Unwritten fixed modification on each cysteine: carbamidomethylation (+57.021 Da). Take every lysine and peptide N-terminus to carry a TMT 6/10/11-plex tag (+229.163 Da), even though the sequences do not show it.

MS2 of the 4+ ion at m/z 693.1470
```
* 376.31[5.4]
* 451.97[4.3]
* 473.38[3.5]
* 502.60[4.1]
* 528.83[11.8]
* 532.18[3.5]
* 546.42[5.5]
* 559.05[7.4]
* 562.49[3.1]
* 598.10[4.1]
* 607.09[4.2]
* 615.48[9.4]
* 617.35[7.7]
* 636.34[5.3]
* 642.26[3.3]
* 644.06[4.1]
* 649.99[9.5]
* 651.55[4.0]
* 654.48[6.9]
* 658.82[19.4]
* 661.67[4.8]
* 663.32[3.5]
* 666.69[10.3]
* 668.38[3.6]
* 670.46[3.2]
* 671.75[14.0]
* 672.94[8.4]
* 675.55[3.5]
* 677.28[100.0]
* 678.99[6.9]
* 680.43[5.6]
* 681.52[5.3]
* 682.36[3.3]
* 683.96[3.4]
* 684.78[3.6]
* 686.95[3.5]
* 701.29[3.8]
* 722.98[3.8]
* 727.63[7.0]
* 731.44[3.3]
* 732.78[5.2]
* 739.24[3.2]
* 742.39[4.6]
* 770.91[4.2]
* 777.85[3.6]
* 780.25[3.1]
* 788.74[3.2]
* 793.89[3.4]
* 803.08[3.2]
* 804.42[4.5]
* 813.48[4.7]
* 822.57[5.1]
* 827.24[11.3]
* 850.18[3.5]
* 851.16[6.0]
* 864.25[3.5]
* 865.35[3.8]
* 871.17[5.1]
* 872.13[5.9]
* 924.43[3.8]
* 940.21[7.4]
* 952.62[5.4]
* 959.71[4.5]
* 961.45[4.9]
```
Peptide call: EKGETLLSPLVM[+15.9949]CGPHGLK
Match probability: 99%
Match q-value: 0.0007
Protein match: Tight junction protein 1 (TJP1, Q07157)
Location: 1688-1706
Measured neutral mass: 2768.559 Da
Annotated peaks:
```
* 376.31[5.4] y1
* 451.97[4.3] n/a
* 473.38[3.5] n/a
* 502.60[4.1] n/a
* 528.83[11.8] n/a
* 532.18[3.5] n/a
* 546.42[5.5] y3
* 559.05[7.4] n/a
* 562.49[3.1] n/a
* 598.10[4.1] n/a
* 607.09[4.2] n/a
* 615.48[9.4] b7^2
* 617.35[7.7] n/a
* 636.34[5.3] n/a
* 642.26[3.3] n/a
* 644.06[4.1] n/a
* 649.99[9.5] b8-H2O^2
* 651.55[4.0] n/a
* 654.48[6.9] n/a
* 658.82[19.4] b8^2
* 661.67[4.8] n/a
* 663.32[3.5] n/a
* 666.69[10.3] y16^3
* 668.38[3.6] n/a
* 670.46[3.2] n/a
* 671.75[14.0] n/a
* 672.94[8.4] n/a
* 675.55[3.5] n/a
* 677.28[100.0] n/a
* 678.99[6.9] n/a
* 680.43[5.6] n/a
* 681.52[5.3] n/a
* 682.36[3.3] n/a
* 683.96[3.4] n/a
* 684.78[3.6] n/a
* 686.95[3.5] n/a
* 701.29[3.8] n/a
* 722.98[3.8] n/a
* 727.63[7.0] n/a
* 731.44[3.3] n/a
* 732.78[5.2] n/a
* 739.24[3.2] n/a
* 742.39[4.6] n/a
* 770.91[4.2] n/a
* 777.85[3.6] n/a
* 780.25[3.1] n/a
* 788.74[3.2] n/a
* 793.89[3.4] n/a
* 803.08[3.2] n/a
* 804.42[4.5] n/a
* 813.48[4.7] n/a
* 822.57[5.1] n/a
* 827.24[11.3] y13^2
* 850.18[3.5] n/a
* 851.16[6.0] n/a
* 864.25[3.5] n/a
* 865.35[3.8] n/a
* 871.17[5.1] n/a
* 872.13[5.9] n/a
* 924.43[3.8] n/a
* 940.21[7.4] n/a
* 952.62[5.4] n/a
* 959.71[4.5] n/a
* 961.45[4.9] n/a
```

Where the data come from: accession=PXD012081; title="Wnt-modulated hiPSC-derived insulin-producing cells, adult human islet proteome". This one is from Homo sapiens. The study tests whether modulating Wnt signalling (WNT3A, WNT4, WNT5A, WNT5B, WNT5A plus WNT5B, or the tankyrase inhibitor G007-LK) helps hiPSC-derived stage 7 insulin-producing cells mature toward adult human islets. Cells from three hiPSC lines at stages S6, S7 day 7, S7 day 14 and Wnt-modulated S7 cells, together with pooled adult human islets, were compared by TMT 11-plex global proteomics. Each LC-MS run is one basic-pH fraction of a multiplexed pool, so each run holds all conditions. Sample conditions: run type: fraction series; material: hiPSC-derived pancreatic endocrine cells and adult pancreatic islets (mixed in TMT pool); extract: basic pH reversed-phase peptide fraction. Digested with trypsin. Precursors were fragmented using CID; instrument: Orbitrap Fusion. Expect fragment mass errors of up to 0.5 m/z.